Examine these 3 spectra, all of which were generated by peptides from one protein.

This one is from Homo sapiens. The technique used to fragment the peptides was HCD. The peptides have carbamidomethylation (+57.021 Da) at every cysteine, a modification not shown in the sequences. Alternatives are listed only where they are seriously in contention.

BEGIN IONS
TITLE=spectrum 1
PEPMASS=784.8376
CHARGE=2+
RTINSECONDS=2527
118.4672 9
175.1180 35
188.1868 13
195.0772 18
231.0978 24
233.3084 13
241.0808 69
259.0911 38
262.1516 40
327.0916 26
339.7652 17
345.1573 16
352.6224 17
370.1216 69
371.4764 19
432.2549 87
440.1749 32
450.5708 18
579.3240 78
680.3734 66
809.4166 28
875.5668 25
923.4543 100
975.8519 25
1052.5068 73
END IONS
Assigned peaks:
923.45	y8
432.25	y4
579.32	y5
1052.51	y9
241.08	b2-H2O
370.12	b3-H2O
680.37	y6
262.15	y2
259.09	b2
175.12	y1
809.42	y7
231.10	a2
Rank 1: EEEEENETFGLSR
Confidence: confident

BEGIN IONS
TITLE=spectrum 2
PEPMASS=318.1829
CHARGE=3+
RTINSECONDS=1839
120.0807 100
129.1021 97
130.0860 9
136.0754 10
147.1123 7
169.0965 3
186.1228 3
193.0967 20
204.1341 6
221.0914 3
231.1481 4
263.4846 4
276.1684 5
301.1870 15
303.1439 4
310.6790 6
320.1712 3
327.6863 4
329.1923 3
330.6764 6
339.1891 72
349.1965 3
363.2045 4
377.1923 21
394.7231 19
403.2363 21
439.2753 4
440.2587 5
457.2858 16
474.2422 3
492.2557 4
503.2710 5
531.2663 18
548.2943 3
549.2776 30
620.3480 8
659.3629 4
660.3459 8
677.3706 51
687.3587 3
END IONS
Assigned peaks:
120.08	immonium F
129.10	y1-H2O
339.19	y6^2
677.37	y6
377.19	int. GYR
403.24	y7^2
193.10	int. GY-CO
394.72	y7-NH3^2
457.29	y4
301.19	y3
136.08	immonium Y
130.09	y1-NH3
660.35	y6-NH3
620.35	y5
147.11	y1
330.68	y6-NH3^2
310.68	y5^2
204.13	y2
440.26	y4-NH3
276.17	b2
439.28	y4-H2O
474.24	int. GYRP
186.12	y2-H2O
320.17	int. YR
221.09	int. GY
Rank 1: FKGYRPGK
Confidence: confident

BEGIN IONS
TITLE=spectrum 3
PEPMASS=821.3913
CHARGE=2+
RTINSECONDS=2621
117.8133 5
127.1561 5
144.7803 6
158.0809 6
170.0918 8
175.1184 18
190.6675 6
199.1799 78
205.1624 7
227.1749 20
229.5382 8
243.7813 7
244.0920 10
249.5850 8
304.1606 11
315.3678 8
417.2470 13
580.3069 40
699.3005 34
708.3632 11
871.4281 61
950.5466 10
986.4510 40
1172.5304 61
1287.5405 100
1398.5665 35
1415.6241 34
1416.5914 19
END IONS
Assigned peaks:
1287.54	y10
199.18	a2
871.43	y6
1172.53	y9
986.45	y7
580.31	y4
1398.57	y11-NH3
1415.62	y11
699.30	y11-H2O^2
227.17	b2
175.12	y1
417.25	y3
304.16	y2
708.36	y5
244.09	int. QD
Rank 1: ILQDGEDYQYIER
Confidence: confident

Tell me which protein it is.
Nexilin (NEXN, Q0ZGT2).

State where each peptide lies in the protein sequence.
FKGYRPGK (302-309), EEEEENETFGLSR (417-429), ILQDGEDYQYIER (621-633).

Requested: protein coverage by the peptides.
Coverage: 34 of 675 residues, 5%.